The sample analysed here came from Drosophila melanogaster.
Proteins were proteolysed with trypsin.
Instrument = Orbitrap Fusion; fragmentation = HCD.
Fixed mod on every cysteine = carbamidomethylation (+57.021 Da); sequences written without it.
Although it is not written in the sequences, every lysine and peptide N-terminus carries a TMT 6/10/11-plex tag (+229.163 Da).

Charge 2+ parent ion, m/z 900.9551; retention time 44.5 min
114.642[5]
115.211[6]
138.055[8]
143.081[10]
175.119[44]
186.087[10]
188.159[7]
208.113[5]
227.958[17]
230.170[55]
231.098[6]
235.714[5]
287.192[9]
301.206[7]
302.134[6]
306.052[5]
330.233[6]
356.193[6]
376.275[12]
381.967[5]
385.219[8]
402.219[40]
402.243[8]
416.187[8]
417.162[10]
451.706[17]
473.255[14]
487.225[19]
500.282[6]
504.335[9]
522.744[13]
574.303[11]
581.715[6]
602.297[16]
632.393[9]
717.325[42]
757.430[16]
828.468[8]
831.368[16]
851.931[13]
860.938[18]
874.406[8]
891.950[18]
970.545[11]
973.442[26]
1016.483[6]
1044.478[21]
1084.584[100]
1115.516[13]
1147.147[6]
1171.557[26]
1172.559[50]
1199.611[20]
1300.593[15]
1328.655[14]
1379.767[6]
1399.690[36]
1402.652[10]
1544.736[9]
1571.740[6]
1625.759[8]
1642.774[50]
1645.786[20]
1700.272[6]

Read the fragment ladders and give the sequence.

Taking the precursor at m/z 900.9551 with its charge of 2+, we get a neutral mass of 1799.896 Da.

Starting from water plus a proton (19.018), the y series reads from the C-terminus:
y1 175.119: +156.101 = R
y 402.243: +227.124 = a gap (could be A + R, or L/I + N, or Q + V, in either order)
y 757.430: +355.187 = unidentified residues
y 828.468: +71.038 = A
y 970.545: +142.077 = a gap consistent with A + A
y 1084.584: +114.039 = a gap consistent with N, or G + G
y 1199.611: +115.027 = D
y 1328.655: +129.044 = E
Remaining mass between the last y ion and MH+: 472.25 = a gap (could be D + Q, or E + N, or G + W, after taking off the terminal +229.16, in either order)

The b series is read from the N-terminus and starts from a proton (1.007):
b1 287.192: +286.185 = G with the terminal +229.16
b2 402.219: +115.027 = D
b3 473.255: +71.036 = A
b4 602.297: +129.042 = E
b5 717.325: +115.028 = D
b 831.368: +114.043 = a gap consistent with N, or G + G
b 973.442: +142.074 = a gap consistent with A + A
b 1044.478: +71.036 = A
b 1115.516: +71.038 = A
b 1300.593: +185.077 = a gap (could be A + N, or G + Q, in either order)

Between the cleavages of b 1300.593 and y 402.243, by the precursor mass: 99.07 = V

Reading, N- to C-terminus: GDAED<114.043><142.074>AA<185.077>V<227.124>R (unresolved stretches are given as masses).

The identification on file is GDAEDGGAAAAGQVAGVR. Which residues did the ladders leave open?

114.043 Da is GG, whose residues add up to 114.043.
142.074 Da is AA, whose residues add up to 142.074.
185.077 Da is GQ, whose residues add up to 185.080.
227.124 Da is AGV, whose residues add up to 227.127.
Total: 1799.896 Da calculated, 1799.896 Da from the precursor.

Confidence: 0.99
Ions assigned: 143.081 [AA internal] | 175.119 [y1] | 186.087 [GQ internal] | 230.170 [whole tag] | 287.192 [b1] | 356.193 [AGQV internal] | 385.219 [y4-NH3] | 402.219 [b2] | 402.243 [y4] | 473.255 [b3] | 574.303 [a4] | 602.297 [b4] | 717.325 [b5] | 757.430 [y8] | 828.468 [y9] | 831.368 [b7] | 891.950 [precursor-H2O^2] | 970.545 [y11] | 973.442 [b9] | 1016.483 [a10] | 1044.478 [b10] | 1084.584 [y13] | 1115.516 [b11] | 1199.611 [y14] | 1300.593 [b13] | 1328.655 [y15]